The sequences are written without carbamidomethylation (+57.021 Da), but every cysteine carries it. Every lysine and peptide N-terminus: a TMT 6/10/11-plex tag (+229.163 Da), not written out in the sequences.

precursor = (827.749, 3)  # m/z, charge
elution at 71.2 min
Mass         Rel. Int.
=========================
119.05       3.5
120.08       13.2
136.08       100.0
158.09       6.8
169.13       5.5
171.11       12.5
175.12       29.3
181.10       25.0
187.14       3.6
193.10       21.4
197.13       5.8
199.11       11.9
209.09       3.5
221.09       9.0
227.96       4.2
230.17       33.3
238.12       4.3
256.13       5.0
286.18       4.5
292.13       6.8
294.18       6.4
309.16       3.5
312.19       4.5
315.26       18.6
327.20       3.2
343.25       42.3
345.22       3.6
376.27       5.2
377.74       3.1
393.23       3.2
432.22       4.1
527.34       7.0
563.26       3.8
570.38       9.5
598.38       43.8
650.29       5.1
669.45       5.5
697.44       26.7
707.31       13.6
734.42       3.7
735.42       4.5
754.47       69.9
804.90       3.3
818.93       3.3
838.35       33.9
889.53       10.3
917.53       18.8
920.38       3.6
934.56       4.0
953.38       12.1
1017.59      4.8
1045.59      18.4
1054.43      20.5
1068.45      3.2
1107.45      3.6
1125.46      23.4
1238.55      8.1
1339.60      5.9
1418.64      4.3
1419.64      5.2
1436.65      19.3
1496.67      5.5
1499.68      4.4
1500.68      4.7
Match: IPSAVGYQPTLATDMGSMQER, 99%
Mods: only the fixed ones | Molecular formula: C103[13C]4H174N27[15N]O35S2 | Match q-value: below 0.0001 | Order not fixed by the main ion series: P2-S3, Q19-E20
Explained peaks: imm Y 136.08 | y1-NH3 158.09 | int AV 171.11 | y1 175.12 | int PT-H2O 181.10 | int GY-CO 193.10 | int PT 199.11 | int GY 221.09 | cleaved tag 230.17 | int PSA-H2O 238.12 | int PSA 256.13 | int TLA 286.18 | int YQ 292.13 | int PTL-H2O 294.18 | int PTL 312.19 | a1 315.26 | b1 343.25 | y3 432.22 | b3 527.34 | y4 563.26 | a4 570.38 | b4 598.38 | y5 650.29 | a5 669.45 | b5 697.44 | y6 707.31 | b6 754.47 | y7 838.35 | a7 889.53 | b7 917.53 | y8 953.38 | a8 1017.59 | b8 1045.59 | y9 1054.43 | y10-H2O 1107.45 | y10 1125.46 | y11 1238.55 | y12 1339.60 | y13-H2O 1418.64 | y13-H2O isotope 1419.64 | y13 1436.65

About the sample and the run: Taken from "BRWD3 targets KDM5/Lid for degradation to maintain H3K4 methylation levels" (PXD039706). Species: Drosophila melanogaster. Recorded for this sample: material: embryos; time: 18-24 h after egg laying; extract: anti-HA immunoprecipitation; mixed conditions: BRWD3-HA IP and Oregon-R control IP, 3 replicates each. Protease for the digest: trypsin. The fragmentation method was HCD, and the measurements were made on Orbitrap Fusion.